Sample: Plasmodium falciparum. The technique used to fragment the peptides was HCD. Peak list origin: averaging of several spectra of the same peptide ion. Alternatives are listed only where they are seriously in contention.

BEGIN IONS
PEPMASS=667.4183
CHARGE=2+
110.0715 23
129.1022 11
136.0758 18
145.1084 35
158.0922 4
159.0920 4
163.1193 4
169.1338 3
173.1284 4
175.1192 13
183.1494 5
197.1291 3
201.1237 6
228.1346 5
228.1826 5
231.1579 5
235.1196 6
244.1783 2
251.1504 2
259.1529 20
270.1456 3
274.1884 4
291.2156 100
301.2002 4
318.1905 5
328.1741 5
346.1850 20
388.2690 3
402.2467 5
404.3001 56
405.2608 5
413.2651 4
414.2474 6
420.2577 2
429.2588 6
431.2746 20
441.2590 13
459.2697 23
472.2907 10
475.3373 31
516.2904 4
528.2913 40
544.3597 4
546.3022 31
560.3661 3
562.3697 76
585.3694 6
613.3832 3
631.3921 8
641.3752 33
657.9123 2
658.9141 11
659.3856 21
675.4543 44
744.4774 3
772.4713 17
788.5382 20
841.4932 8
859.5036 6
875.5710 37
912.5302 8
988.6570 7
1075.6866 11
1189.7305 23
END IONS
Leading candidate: (+144.10)-NSLSLLSALK(+144.10)
P(correct): 0.99
Modified residues: an iTRAQ 4-plex tag on the N-terminus and an iTRAQ 4-plex tag on K10; Share of listed intensity explained: 77%; Bond coverage: 9 of 9; Organism: Plasmodium falciparum
Marked peaks: 291.22 is y1 | 404.30 is y2 | 475.34 is y3 | 562.37 is y4 | 675.45 is y5 | 788.54 is y6 | 875.57 is y7 | 988.66 is y8 | 1075.69 is y9 | 259.15 is b1 | 346.19 is b2 | 459.27 is b3 | 546.30 is b4 | 659.39 is b5 | 772.47 is b6 | 859.50 is b7 | 274.19 is y1-NH3 | 544.36 is y4-H2O | 328.17 is b2-H2O | 441.26 is b3-H2O | 528.29 is b4-H2O | 641.38 is b5-H2O | 841.49 is b7-H2O | 912.53 is b8-H2O | 231.16 is a1 | 318.19 is a2 | 431.27 is a3 | 631.39 is a5 | 744.48 is a6 | 173.13 is int. SL-CO | 201.12 is int. SL | 145.11 is cleaved tag